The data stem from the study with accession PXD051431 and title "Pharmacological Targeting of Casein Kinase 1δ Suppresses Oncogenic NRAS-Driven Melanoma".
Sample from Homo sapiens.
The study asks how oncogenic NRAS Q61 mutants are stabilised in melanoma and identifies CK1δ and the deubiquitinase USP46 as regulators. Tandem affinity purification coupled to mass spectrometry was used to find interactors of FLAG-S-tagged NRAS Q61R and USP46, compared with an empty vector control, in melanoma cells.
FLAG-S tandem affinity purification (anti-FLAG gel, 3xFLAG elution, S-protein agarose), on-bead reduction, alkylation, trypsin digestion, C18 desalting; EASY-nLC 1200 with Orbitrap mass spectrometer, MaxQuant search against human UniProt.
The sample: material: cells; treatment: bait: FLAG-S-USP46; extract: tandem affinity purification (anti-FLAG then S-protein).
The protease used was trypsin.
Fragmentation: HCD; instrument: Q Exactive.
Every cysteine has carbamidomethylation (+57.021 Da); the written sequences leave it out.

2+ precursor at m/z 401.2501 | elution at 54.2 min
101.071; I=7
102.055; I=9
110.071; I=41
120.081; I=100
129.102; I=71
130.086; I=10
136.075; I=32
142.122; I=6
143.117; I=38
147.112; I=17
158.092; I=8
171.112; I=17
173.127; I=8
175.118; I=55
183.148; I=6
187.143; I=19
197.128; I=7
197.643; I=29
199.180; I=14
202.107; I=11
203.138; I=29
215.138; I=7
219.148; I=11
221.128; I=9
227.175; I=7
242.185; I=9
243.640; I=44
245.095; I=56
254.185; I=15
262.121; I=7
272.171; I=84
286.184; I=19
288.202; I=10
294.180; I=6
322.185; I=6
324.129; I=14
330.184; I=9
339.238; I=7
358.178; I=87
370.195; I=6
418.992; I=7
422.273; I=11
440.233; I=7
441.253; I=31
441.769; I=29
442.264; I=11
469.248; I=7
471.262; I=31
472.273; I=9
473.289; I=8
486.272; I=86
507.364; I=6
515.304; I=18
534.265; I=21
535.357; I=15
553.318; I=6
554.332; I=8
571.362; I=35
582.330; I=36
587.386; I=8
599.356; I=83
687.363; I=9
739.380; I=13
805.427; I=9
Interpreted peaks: 203.138 y2 +LA; 242.185 b2 +KL; 339.238 b3 +P; 486.272 b4 +M(+15.99); 243.640 b4²⁺; 599.356 b5 +I; 422.273 b4-CH4SO; 469.248 b4-NH3; 535.357 b5-CH4SO; 582.330 b5-NH3; 571.362 a5; 358.178 internal-LPM(+15.99); 471.262 internal-LPM(+15.99)I
Plausible peptides:
1. KLPM(+15.99)ILA | 95%
Formula: C37H68N8O9S | Calculated mass: 800.4830 Da | Precursor error: +3.3 ppm | Matched intensity: 33% | Cleavages seen: 4 of 6 | Measured neutral mass: 800.486 Da | Cleavage: one end was not made by the enzyme